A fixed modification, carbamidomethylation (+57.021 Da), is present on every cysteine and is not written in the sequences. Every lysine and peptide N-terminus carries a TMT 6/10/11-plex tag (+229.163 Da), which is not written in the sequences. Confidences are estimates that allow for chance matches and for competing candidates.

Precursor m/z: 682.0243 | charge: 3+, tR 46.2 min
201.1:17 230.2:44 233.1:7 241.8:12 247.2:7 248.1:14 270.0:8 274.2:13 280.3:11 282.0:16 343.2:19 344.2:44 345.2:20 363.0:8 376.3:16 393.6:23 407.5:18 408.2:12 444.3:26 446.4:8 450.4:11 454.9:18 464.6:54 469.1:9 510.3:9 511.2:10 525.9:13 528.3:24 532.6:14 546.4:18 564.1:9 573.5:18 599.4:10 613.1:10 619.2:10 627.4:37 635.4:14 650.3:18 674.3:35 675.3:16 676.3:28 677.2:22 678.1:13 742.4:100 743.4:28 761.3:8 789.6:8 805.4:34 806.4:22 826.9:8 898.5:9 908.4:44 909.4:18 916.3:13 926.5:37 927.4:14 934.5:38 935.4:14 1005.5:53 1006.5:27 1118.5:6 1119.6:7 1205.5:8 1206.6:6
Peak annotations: y_2 = 274.2; b_1 = 344.2; y_3 = 345.2; y_4 = 444.3; b_3-H2O = 510.3; b_3-NH3 or b_8-H2O²⁺ = 511.2; b_3 = 528.3; y_5 = 573.5; a_4 = 599.4; b_4 = 627.4; y_6 = 674.3; y_6 isotope = 675.3; p-H2O³⁺ = 676.3; b_5 = 742.4; b_5 isotope = 743.4; y_7 = 805.4; y_7 isotope = 806.4; a_7 = 898.5; b_7-H2O = 908.4; b_7-H2O isotope = 909.4; b_7 = 926.5; b_7 isotope = 927.4; y_8 = 934.5; y_8 isotope = 935.4; y_9 = 1005.5; y_9 isotope = 1006.5; y_10 = 1118.5; y_11 = 1205.5; y_11 isotope = 1206.6
Peptide: NPSVDPSLAEMTEVAVR
ID confidence: confident, 99%
Molecular formula: C84[13C]4H147N22[15N]O30S | Calculated mass: 2043.0509 Da | Share of listed intensity explained: 59% | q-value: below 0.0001 | Residues whose order the peaks leave open: P2-S3, V16-R17

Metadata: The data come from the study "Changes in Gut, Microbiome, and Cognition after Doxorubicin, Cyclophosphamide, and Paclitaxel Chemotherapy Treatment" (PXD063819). The sample material stems from Mus musculus. Digested with trypsin. Measured on Orbitrap Eclipse. Fragment masses are of low resolution, good to about 0.5 m/z.